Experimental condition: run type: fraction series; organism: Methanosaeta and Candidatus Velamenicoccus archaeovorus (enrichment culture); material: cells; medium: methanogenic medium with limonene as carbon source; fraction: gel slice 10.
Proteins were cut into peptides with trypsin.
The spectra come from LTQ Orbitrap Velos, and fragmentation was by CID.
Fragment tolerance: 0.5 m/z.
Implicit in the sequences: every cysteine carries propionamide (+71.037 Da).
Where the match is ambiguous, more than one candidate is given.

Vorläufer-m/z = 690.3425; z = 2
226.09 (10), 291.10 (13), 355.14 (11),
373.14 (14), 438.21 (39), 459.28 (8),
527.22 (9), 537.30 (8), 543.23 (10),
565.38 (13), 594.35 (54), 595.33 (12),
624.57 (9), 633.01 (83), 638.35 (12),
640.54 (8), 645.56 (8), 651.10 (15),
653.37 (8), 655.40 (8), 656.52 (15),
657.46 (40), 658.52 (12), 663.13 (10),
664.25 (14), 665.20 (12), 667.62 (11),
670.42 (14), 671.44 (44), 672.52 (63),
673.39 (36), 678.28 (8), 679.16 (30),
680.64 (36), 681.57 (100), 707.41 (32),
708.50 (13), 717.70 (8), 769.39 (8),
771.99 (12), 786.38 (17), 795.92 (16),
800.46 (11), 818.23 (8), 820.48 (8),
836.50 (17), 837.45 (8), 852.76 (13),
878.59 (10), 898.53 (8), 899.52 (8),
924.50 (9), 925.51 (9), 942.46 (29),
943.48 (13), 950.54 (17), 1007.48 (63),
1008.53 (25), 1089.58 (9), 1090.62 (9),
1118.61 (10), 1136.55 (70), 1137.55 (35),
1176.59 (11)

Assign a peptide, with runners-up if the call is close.
DKEGNEIGVFSGK
How sure: very high, 99%

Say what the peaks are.
291.10 y3 +SGK
438.21 y4 +F
537.30 y5 +V
594.35 y6 +G
707.41 y7 +I
836.50 y8 +E
950.54 y9 +N
1007.48 y10 +G
1136.55 y11 +E
633.01 y12²⁺ +K
373.14 b3 +DKE
786.38 b7
942.46 b9 +GV
1089.58 b10 +F
1176.59 b11 +S
226.09 b2-H2O
355.14 b3-H2O
527.22 b5-NH3
769.39 b7-NH3
924.50 b9-H2O
681.57 precursor-H2O²⁺
595.33 y6 M+1
708.50 y7 M+1
837.45 y8 M+1
943.48 b9 M+1
1008.53 y10 M+1
1137.55 y11 M+1

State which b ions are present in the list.
b3, b7, b9, b10 and b11.

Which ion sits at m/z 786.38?
The peak at m/z 786.38 is b7: the first 7 residues (DKEGNEI), charge 1+.

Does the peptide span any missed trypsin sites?
Cleavage was missed after K2, for a total of 1.

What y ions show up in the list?
y3, y4, y5, y6, y7, y8, y9, y10, y11 and y12.